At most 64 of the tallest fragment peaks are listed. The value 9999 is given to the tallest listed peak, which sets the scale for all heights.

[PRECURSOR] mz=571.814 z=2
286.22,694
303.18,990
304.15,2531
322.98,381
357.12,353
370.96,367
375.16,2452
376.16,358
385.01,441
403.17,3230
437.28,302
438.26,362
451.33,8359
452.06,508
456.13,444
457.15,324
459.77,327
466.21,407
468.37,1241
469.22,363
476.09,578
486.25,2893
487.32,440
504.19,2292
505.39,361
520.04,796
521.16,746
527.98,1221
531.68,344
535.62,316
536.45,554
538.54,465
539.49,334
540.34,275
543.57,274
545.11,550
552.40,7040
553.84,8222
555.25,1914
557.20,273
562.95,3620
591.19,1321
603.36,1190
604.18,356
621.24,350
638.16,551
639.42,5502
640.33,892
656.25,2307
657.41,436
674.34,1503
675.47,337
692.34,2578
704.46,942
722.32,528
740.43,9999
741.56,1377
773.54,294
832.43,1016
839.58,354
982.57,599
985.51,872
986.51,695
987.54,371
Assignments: y1 +K(tmtpro) at 451.33, y2 +T at 552.40, y3 +S at 639.42, y4 +T at 740.43, y5 +V at 839.58, b3 +TSD at 304.15, b4 +V at 403.17, b5 +T at 504.19, b6 +S at 591.19, b7 +T at 692.34, b3-H2O at 286.22, b5-H2O at 486.25, b7-H2O at 674.34, a4 at 375.16, parent-H2O 2+ at 562.95, b5-H2O isotope at 487.32, b5 isotope at 505.39, y3 isotope at 640.33, b7-H2O isotope at 675.47, y4 isotope at 741.56
Putative peptide: TSDVTSTK(tmtpro), 99%
Molecular formula: C41[13C]7H84N10[15N]2O19
Theoretical neutral mass: 1141.6151 Da
Explained intensity: 63%
Bond coverage: 5 of 7
Protein match: Probable ATP-dependent RNA helicase DDX6 (DDX6, P26196)
Species: Homo sapiens
Measured neutral mass: 1141.613 Da
Residues whose order the peaks leave open: T1-D3

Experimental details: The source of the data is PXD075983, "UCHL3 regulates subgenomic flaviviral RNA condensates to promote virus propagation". organism=Homo sapiens. The sample: strain: HEK293; material: streptavidin pulldown of cell lysate; extract: biotinylated proteins (BASU proximity labelling, streptavidin enrichment); mixed conditions: ZIKV sfRNA-BoxB or control RNA motif, Zika virus or mock infection. Protein digestion was performed with trypsin. The fragmentation method was CID, and the measurements were made on Q Exactive HF. MS2 resolution: low (0.5 m/z tolerance).